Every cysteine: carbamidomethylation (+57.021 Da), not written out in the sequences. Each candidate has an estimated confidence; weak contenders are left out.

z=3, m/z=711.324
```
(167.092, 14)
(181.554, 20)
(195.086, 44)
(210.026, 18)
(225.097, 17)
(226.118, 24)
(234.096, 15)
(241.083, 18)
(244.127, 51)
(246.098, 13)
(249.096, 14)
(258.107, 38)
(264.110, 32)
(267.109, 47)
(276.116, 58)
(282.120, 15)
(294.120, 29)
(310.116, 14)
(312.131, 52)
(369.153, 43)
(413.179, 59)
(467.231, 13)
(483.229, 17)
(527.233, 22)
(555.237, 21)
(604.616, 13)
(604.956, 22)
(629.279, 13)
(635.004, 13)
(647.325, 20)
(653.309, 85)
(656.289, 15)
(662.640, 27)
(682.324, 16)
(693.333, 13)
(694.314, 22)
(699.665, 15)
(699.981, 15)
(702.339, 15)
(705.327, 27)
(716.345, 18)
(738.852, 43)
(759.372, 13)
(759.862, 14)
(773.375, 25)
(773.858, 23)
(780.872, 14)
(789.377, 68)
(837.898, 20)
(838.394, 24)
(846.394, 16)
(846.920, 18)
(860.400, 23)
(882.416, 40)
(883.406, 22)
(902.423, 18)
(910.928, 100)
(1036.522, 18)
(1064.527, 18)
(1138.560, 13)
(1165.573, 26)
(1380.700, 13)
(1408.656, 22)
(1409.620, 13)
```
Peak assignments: 167.092 int. HG-CO, 195.086 int. HG, 225.097 int. SH, 258.107 y2-H2O, 264.110 int. SHG-H2O, 267.109 y4-NH3(2+), 276.116 y2, 282.120 int. SHG, 294.120 b3-H2O, 312.131 b3, 369.153 b4, 413.179 y3, 555.237 b5, 653.309 y18(3+), 705.327 p-H2O(3+), 738.852 y14(2+), 789.377 y15(2+), 860.400 b17(2+), 882.416 y16(2+), 910.928 y17(2+)
Putative peptide: SSHGWTGPSTGVRQGSHHEQ
Estimated probability: 90%
Mods: none; Elemental formula: C88H130N32O31; Explained intensity: 51%; Backbone bonds with an ion: 7 of 19; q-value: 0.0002; Protein: Filaggrin (FLG, P20930); Protein's organism: Homo sapiens

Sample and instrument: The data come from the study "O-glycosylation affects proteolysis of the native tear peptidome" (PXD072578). The sample was taken from Homo sapiens. Conditions of this sample: material: tear fluid; extract: endogenous peptides (10 kDa filtrate). Was there a digestion step? No, the peptides were measured without protease treatment. Run on Orbitrap Eclipse, fragmented with HCD.